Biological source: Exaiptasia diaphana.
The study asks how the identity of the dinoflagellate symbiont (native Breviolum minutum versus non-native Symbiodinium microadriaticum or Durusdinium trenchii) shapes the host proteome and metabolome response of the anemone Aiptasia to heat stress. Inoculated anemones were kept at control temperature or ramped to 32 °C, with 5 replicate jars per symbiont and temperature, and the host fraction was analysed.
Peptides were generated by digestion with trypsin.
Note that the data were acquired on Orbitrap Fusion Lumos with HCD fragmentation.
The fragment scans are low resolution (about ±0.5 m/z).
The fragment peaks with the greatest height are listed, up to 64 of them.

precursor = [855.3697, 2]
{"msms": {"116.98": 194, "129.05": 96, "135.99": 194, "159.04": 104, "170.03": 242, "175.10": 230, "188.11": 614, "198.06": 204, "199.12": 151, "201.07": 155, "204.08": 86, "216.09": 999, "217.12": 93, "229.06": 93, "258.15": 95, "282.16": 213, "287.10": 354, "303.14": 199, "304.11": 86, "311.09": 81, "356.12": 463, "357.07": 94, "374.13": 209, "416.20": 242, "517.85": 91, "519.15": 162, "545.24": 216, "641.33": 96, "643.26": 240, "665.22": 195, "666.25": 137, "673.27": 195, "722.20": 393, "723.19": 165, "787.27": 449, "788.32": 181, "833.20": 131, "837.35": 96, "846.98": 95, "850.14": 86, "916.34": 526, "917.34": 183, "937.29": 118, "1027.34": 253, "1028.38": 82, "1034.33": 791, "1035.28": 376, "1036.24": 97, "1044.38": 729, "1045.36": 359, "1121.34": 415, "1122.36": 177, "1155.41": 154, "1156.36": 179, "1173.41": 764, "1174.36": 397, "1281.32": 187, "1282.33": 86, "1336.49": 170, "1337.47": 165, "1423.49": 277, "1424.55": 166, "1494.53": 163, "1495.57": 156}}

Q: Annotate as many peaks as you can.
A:
665.22  y5
722.20  y6 +G
850.14  y7 +Q
937.29  y8 +S
1034.33  y9 +P
517.85  y9(2+)
1121.34  y10 +S
1281.32  y11 +C(+57.02)
641.33  y11(2+)
201.07  b2 +LS
129.05  y1-H2O
833.20  y7-NH3
282.16  b3-H2O
1027.34  b10-H2O
723.19  y6+i
1035.28  y9+i
1122.36  y10+i
1282.33  y11+i

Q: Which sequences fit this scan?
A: LSVEC(+57.02)SPSQGPC(+57.02)C(+57.02)TK (very high, 99%)

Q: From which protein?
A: ADAM10 endopeptidase (A0A913XV00), residues 475 to 489.

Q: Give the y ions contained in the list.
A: y5, y6, y7, y8, y9, y10 and y11.

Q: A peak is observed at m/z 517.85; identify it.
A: m/z 517.85 is labelled y9(2+), which refers to the last 9 residues (PSQGPCCTK), charge 2+.